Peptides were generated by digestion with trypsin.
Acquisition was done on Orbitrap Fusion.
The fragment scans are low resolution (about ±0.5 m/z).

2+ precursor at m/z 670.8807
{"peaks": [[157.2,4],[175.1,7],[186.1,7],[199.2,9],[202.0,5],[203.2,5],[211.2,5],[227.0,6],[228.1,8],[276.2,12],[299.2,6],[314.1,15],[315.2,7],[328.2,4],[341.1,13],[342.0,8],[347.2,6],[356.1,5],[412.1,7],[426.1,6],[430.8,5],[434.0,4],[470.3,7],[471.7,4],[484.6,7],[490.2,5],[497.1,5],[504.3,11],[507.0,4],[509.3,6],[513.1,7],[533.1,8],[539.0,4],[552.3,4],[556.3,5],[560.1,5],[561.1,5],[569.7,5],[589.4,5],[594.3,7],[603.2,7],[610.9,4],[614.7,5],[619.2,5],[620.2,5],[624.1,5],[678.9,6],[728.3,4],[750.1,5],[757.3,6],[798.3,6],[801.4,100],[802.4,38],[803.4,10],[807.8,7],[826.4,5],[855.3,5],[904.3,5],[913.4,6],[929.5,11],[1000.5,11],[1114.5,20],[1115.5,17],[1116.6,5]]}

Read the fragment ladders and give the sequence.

The precursor is at m/z 670.8807, its charge is 2+, and its neutral mass is 1339.747 Da.

The y series goes from the C-terminus, and its starting value is water plus a proton (19.018):
y1 175.1: +156.1 = R
y2 276.2: +101.1 = T
y4 504.3: +228.1 = tentatively D + L/I, or E + V, or M + P, or N + N, order unknown
y5 603.2: +98.9 = V
y7 801.4: +198.2 = tentatively P + T, or V + V, order unknown
y8 929.5: +128.1 = K/Q
y9 1000.5: +71.0 = A
y10 1114.5: +114.0 = N
From the final y ion to the whole peptide (MH+): 226.3 = tentatively E + P, or L/I + L/I, order unknown

So far the sequence reads [226.3 Da]NA(K/Q)[198.2 Da]V[228.1 Da]TR, with masses in place of the unread parts.

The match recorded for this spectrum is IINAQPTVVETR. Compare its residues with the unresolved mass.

Gap 226.3 -> II (226.168)
Gap 198.2 -> PT (198.100)
Gap 228.1 -> VE (228.111)
Total: 1339.746 Da calculated, 1339.747 Da from the precursor.

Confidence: 99%
Ions assigned: y7 = 801.4, y7 isotope = 802.4, y10 = 1114.5, y10 isotope = 1115.5, b3 = 341.1, y2 = 276.2, y4 = 504.3, y8 = 929.5, y9 = 1000.5, a2 = 199.2, y5 = 603.2, y1 = 175.1